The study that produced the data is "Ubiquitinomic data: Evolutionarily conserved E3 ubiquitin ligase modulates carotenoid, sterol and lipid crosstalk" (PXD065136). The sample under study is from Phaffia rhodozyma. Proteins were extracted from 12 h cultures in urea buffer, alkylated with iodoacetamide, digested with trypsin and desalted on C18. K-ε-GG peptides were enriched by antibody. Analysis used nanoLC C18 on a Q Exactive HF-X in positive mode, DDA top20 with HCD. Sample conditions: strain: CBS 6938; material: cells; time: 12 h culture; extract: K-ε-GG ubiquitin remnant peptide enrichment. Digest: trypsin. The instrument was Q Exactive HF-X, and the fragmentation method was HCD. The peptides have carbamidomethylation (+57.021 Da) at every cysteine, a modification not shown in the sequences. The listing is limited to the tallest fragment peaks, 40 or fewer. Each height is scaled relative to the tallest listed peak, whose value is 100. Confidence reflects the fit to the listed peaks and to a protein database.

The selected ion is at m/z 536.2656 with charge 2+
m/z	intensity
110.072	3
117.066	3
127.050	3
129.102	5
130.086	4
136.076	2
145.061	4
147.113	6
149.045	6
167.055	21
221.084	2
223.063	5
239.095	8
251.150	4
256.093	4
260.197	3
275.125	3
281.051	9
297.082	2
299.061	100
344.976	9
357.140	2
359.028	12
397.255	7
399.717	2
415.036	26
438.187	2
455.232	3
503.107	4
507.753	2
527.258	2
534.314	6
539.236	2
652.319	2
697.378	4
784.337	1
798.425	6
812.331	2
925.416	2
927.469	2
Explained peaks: 397.255 = y3+, 798.425 = y6+, 147.113 = y1+, 534.314 = y4+, 129.102 = y1-H2O+, 697.378 = y5+, 256.093 = b3-H2O+, 145.061 = b2+, 130.086 = y1-NH3+, 260.197 = y2+, 455.232 = y7-H2O++, 127.050 = b2-H2O+, 110.072 = H immonium, 117.066 = a2+, 527.258 = p-H2O++, 507.753 = y8++, 812.331 = b7+, 136.076 = Y immonium, 927.469 = y7+, 399.717 = y6++, 539.236 = TYHH internal, 357.140 = b4-H2O+, 438.187 = YHH internal, 925.416 = b8+, 784.337 = a7+
Interpretation: GSETYHHLK
Estimated confidence: confident, 99%
Lower-ranked matches: none
PTMs: none; Monoisotopic mass: 1070.5145 Da; Error: +2.0 ppm; Matched intensity: 28%; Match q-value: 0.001; Protein match: phosphopyruvate hydratase (A0A0F7SMS0); Taxon: Phaffia rhodozyma; Measured neutral mass: 1070.517 Da